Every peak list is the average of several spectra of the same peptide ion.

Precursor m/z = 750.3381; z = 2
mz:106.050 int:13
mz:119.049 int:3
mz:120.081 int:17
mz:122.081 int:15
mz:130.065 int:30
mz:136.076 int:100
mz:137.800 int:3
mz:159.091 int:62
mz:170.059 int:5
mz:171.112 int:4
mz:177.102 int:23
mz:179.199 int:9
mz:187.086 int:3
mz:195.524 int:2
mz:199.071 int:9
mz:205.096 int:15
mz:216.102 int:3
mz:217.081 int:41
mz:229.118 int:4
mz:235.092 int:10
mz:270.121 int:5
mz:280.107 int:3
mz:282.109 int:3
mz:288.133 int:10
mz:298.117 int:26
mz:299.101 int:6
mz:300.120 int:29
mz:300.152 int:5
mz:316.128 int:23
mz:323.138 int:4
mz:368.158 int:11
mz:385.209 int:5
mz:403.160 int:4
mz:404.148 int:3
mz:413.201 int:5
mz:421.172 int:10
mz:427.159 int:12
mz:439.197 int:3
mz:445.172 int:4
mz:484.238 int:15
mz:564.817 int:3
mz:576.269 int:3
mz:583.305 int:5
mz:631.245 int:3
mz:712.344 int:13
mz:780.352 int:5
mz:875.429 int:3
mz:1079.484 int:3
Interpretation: GFYPSDIAVEWES
Posterior probability: 99%
Other contenders: n/a
Modifications: none | Formula: C70H94N14O23 | Calculated mass: 1498.6616 Da | Intensity explained: 77% | Bonds covered: 6 of 12 | Order not shown by the fragments: G1-F2, P4-I7, A8-E10
Annotated peaks:
| m/z | ion |
|---|---|
| 106.050 | y_1 |
| 120.081 | immonium F |
| 136.076 | immonium Y |
| 159.091 | immonium W |
| 171.112 | AV internal |
| 177.102 | a_2 |
| 187.086 | b_2-H2O |
| 205.096 | b_2 |
| 217.081 | y_2-H2O |
| 229.118 | DI internal |
| 235.092 | y_2 |
| 282.109 | PSD-H2O internal |
| 288.133 | EW-CO internal |
| 298.117 | EW-H2O internal |
| 300.120 | PSD internal |
| 300.152 | DIA internal |
| 316.128 | EW internal |
| 368.158 | b_3 |
| 403.160 | y_3-H2O |
| 413.201 | PSDI internal |
| 421.172 | y_3 |
| 427.159 | EWE-H2O internal |
| 445.172 | EWE internal |
| 484.238 | PSDIA internal |
| 583.305 | PSDIAV internal |
| 780.352 | b_7 |

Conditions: Fragmented using HCD.